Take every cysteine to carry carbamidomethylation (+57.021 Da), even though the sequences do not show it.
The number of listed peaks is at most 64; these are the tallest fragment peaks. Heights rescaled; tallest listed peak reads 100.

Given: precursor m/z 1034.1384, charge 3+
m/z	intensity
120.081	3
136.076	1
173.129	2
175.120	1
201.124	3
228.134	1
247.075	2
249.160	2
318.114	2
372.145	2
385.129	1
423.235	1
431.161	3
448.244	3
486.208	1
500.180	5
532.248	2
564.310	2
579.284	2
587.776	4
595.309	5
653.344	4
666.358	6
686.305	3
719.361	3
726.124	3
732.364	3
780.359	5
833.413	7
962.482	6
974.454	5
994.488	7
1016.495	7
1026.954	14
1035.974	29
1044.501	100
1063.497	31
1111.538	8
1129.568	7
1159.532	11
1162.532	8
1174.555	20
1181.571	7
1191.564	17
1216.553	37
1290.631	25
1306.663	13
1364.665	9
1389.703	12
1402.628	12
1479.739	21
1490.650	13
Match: SLFPSMDGPDLCDFEVVQTETHFTEAK (very likely, 90%)
Modifications: only the fixed ones | Elemental formula: C136H202N32O47S2 | Calculated monoisotopic mass: 3099.3842 Da | Explained intensity: 28% | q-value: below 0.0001 | Order not fixed by the main ion series: S1-L2, F3-E15, T19-E20, T24-K27
Fragment assignments:
- 120.081: immonium F
- 173.129: a2
- 201.124: b2
- 431.161: PSMD internal
- 448.244: y4
- 532.248: y9^2+
- 587.776: y10-NH3^2+
- 595.309: y5
- 732.364: y6
- 833.413: y7
- 1063.497: y9
- 1174.555: y10-NH3
- 1191.564: y10
- 1290.631: y11
- 1389.703: y12
Probably co-isolated: YLSNTSWGDPMYSIMFR (2+, m/z 1034.47): y1 175.120, y5 653.344, y8 1044.501, y9 1159.532, y10 1216.553, y11 1402.628

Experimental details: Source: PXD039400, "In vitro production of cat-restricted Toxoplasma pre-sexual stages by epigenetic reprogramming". The study covers Homo sapiens and Toxoplasma gondii RH. Conditions of this sample: strain: RH AP2XII-1 mAID / AP2XI-2 mAID; material: infected human foreskin fibroblast cells; genotype: AP2XII-1 and AP2XI-2 conditional double knockdown (auxin-inducible degron); treatment: indole-3-acetic acid (AP2 depletion); time: 48 h; medium: DMEM with 10% fetal bovine serum. Digestion: trypsin. Acquired on Q Exactive HF.